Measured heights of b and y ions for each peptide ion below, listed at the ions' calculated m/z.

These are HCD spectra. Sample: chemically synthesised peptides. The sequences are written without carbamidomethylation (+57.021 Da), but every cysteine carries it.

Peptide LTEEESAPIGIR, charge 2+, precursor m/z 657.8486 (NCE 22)
175.119 11 y(1)+
215.139 28 b(2)+
288.203 2 y(2)+
344.182 8 b(3)+
345.224 19 y(3)+
421.740 1 y(8)++
458.309 3 y(4)+
473.224 18 b(4)+
486.261 2 y(9)++
550.783 23 y(10)++
555.361 100 y(5)+
601.307 18 y(11)++
602.267 20 b(5)+
626.398 33 y(6)+
689.299 10 b(6)+
713.430 63 y(7)+
760.336 18 b(7)+
842.473 39 y(8)+
857.389 1 b(8)+
970.473 3 b(9)+
971.516 32 y(9)+
1027.494 1 b(10)+
1100.558 31 y(10)+
1140.578 4 b(11)+
1201.606 5 y(11)+

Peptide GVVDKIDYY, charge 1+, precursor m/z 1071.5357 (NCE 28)
157.097 12 b(2)+
182.081 1 y(1)+
256.166 11 b(3)+
345.145 2 y(2)+
371.193 23 b(4)+
499.287 26 b(5)+
573.255 1 y(4)+
612.372 100 b(6)+
701.350 17 y(5)+
727.398 66 b(7)+
816.377 17 y(6)+
890.462 61 b(8)+
915.446 7 y(7)+

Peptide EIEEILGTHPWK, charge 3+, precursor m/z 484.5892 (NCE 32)
147.113 19 y(1)+
243.134 31 b(2)+
333.192 16 y(2)+
334.679 6 y(5)++
363.190 47 y(6)++
372.177 19 b(3)+
419.732 61 y(7)++
430.245 99 y(3)+
476.274 15 y(8)++
501.219 2 b(4)+
540.795 6 y(9)++
567.304 13 y(4)+
605.317 7 y(10)++
614.303 1 b(5)+
668.352 11 y(5)+
725.373 100 y(6)+
727.387 10 b(6)+
838.457 58 y(7)+
951.541 12 y(8)+
1080.584 2 y(9)+

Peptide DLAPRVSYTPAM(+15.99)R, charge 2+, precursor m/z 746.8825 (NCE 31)
175.119 33 y(1)+
229.118 25 b(2)+
490.244 5 y(4)+
502.264 8 b(9)++
597.308 9 y(10)++
659.827 5 b(12)++
689.369 100 y(12)++
1003.521 26 b(9)+
1171.611 8 b(11)+

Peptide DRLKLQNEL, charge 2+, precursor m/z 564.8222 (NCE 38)
132.102 26 y(1)+
261.145 2 y(2)+
272.135 51 b(2)+
313.703 13 b(5)++
375.187 7 y(3)+
377.732 26 b(6)++
385.219 84 b(3)+
434.754 20 b(7)++
499.275 27 b(8)++
507.309 6 y(8)++
513.314 83 b(4)+
626.398 48 b(5)+
754.457 100 b(6)+
868.500 37 b(7)+
997.543 9 b(8)+

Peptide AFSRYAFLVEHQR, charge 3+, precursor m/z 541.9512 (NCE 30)
175.119 11 y(1)+
219.113 4 b(2)+
220.622 16 y(3)++
285.143 8 y(4)++
303.178 14 y(2)+
313.158 1 b(5)++
334.677 30 y(5)++
348.677 5 b(6)++
391.219 11 y(6)++
422.211 10 b(7)++
440.236 52 y(3)+
462.246 4 b(4)+
464.754 15 y(7)++
478.753 7 b(8)++
500.272 1 y(8)++
528.287 1 b(9)++
569.279 100 y(4)+
625.309 7 b(5)+
659.854 1 y(10)++
661.338 3 b(11)++
668.347 91 y(5)+
696.346 37 b(6)+
703.370 41 y(11)++
725.367 2 b(12)++
776.905 19 y(12)++
781.432 23 y(6)+
843.415 94 b(7)+
928.500 19 y(7)+
956.499 67 b(8)+
999.537 1 y(8)+
1055.567 12 b(9)+
1184.610 8 b(10)+

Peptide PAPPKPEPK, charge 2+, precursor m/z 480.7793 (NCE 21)
147.113 1 y(1)+
169.097 13 b(2)+
244.166 7 y(2)+
266.150 1 b(3)+
348.208 1 y(6)++
396.734 100 y(7)++
407.727 1 b(8)++
432.253 4 y(8)++
470.261 1 y(4)+
491.298 1 b(5)+
598.356 1 y(5)+
695.409 4 y(6)+
717.393 5 b(7)+
792.461 19 y(7)+
863.499 1 y(8)+

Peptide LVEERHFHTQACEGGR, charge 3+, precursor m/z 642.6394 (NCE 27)
175.119 19 y(1)+
213.160 33 b(2)+
289.162 27 y(3)+
524.770 26 b(8)++
575.294 31 b(9)++
649.272 35 y(6)+
650.286 29 y(11)++
728.337 25 y(12)++
764.405 24 b(6)+
777.331 44 y(7)+
792.858 18 y(13)++
857.379 100 y(14)++
878.378 68 y(8)+
911.473 25 b(7)+

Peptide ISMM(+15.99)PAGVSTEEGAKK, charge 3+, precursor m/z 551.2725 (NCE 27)
147.113 6 y(1)+
201.123 18 b(2)+
275.208 2 y(2)+
332.164 4 b(3)+
381.703 3 y(7)++
403.266 3 y(4)+
425.219 9 y(8)++
474.753 1 y(9)++
479.199 12 b(4)+
503.264 4 y(10)++
532.309 6 y(5)+
538.783 3 y(11)++
576.252 1 b(5)+
587.309 100 y(12)++
647.289 2 b(6)+
660.827 41 y(13)++
704.311 7 b(7)+
726.347 41 y(14)++
753.352 1 b(15)++
762.399 8 y(7)+
769.863 83 y(15)++
803.379 3 b(8)+
849.431 19 y(8)+
890.411 1 b(9)+
948.500 2 y(9)+
1005.521 9 y(10)+
1076.558 2 y(11)+
1173.611 26 y(12)+

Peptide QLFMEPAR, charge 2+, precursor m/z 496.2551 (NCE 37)
175.119 63 y(1)+
242.150 14 b(2)+
343.209 75 y(3)+
389.218 4 b(3)+
472.251 40 y(4)+
603.292 63 y(5)+
750.360 100 y(6)+
863.444 10 y(7)+

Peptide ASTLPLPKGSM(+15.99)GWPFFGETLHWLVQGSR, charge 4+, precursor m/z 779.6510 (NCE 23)
159.076 1 b(2)+
175.119 1 y(1)+
260.124 7 b(3)+
373.208 10 b(4)+
447.231 1 y(4)+
491.764 2 y(8)++
546.299 1 y(5)+
578.805 1 b(12)++
591.974 10 y(15)+++
654.000 1 y(16)+++
659.383 1 y(6)+
663.352 1 y(11)++
671.845 3 b(13)++
691.862 3 y(12)++
720.371 1 b(14)++
765.397 4 y(13)++
838.931 3 y(14)++
845.086 18 y(22)+++
882.781 2 y(23)+++
887.457 40 y(15)++
890.458 1 b(24)+++
915.132 100 y(24)+++
952.827 4 y(25)+++
980.497 1 y(16)++
982.522 4 y(8)+
986.509 3 y(26)+++
1009.008 1 y(17)++
1154.552 2 y(20)++
1156.603 1 b(12)+
1267.126 1 y(22)++
1342.682 2 b(13)+

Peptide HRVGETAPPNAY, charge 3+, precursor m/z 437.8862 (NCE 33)
182.081 69 y(1)+
253.118 12 y(2)+
290.154 2 b(5)++
294.167 4 b(2)+
340.677 17 b(6)++
376.196 100 b(7)++
424.722 41 b(8)++
450.257 2 b(4)+
473.249 7 b(9)++
530.270 8 b(10)++
565.789 4 b(11)++
579.300 7 b(5)+
680.347 12 b(6)+
751.385 79 b(7)+

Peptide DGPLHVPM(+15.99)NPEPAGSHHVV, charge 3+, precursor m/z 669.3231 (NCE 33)
118.086 3 y(1)+
173.056 2 b(2)+
217.155 3 y(2)+
270.108 5 b(3)+
354.214 18 y(3)+
358.690 8 b(7)++
402.212 31 y(8)++
432.208 19 b(8)++
489.229 25 b(9)++
491.272 7 y(4)+
515.259 5 y(10)++
520.251 25 b(5)+
537.755 8 b(10)++
578.305 2 y(5)+
619.320 77 b(6)+
635.326 11 y(6)+
694.325 3 y(13)++
706.363 8 y(7)+
716.373 4 b(7)+
803.416 100 y(8)+
863.408 20 b(8)+
932.458 3 y(9)+
977.451 35 b(9)+
1029.511 5 y(10)+
1203.546 3 b(11)+

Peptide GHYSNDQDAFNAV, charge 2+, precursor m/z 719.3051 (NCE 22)
118.086 2 y(1)+
189.123 16 y(2)+
195.088 3 b(2)+
303.166 14 y(3)+
358.151 3 b(3)+
445.183 2 b(4)+
450.235 7 y(4)+
459.173 3 b(8)++
494.691 7 b(9)++
521.272 2 y(5)+
559.226 4 b(5)+
568.226 10 b(10)++
625.247 24 b(11)++
636.299 1 y(6)+
660.766 100 b(12)++
674.253 4 b(6)+
764.357 1 y(7)+
802.311 6 b(7)+
917.338 8 b(8)+
988.375 27 b(9)+
993.427 1 y(9)+
1135.444 24 b(10)+
1249.487 10 b(11)+
1320.524 2 b(12)+